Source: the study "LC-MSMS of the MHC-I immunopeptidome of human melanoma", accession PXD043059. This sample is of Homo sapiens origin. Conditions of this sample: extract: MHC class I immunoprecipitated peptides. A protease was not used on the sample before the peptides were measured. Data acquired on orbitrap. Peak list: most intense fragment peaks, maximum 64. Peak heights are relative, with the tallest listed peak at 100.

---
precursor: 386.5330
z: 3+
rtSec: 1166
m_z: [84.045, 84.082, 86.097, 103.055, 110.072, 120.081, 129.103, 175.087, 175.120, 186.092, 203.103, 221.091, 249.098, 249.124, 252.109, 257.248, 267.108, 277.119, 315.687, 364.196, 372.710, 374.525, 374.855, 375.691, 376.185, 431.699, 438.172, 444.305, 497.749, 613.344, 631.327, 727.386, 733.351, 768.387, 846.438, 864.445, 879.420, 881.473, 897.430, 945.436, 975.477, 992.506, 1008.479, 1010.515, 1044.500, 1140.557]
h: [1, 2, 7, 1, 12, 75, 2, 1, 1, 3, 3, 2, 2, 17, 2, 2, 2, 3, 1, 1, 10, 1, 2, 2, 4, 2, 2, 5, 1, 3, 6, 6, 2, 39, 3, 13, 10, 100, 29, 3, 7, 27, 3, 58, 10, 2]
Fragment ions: imm. E-18 (84.045) | imm. L/I (86.097) | imm. H (110.072) | imm. F (120.081) | int. EH-18 (249.098) | a(2) (249.124) | int. HN (252.109) | int. EH (267.108) | b(2) (277.119) | y(5)(2+) (315.687) | y(6)-17(2+) (364.196) | y(6)(2+) (372.710) | int. EHNG (438.172) | y(3) (444.305) | y(5)-17 (613.344) | y(6)-17 (727.386) | y(7)-17 (864.445) | y(7) (881.473) | y(8)-18 (992.506) | b(8)-18 (1008.479) | y(8) (1010.515)
Call: FEHNGERRI
Est. probability: 0.99
Theoretical neutral mass: 1156.5738 Da; Mass error: +2.9 ppm; Intensity explained: 71%; Backbone bonds with an ion: 5 of 8; Source protein: Mitogen-activated protein kinase kinase kinase 3 (MAP3K3, Q99759); Location: 49-57; Taxon: Homo sapiens; Precursor neutral mass: 1156.577 Da; Order not shown by the fragments: G5-E6, R7-I9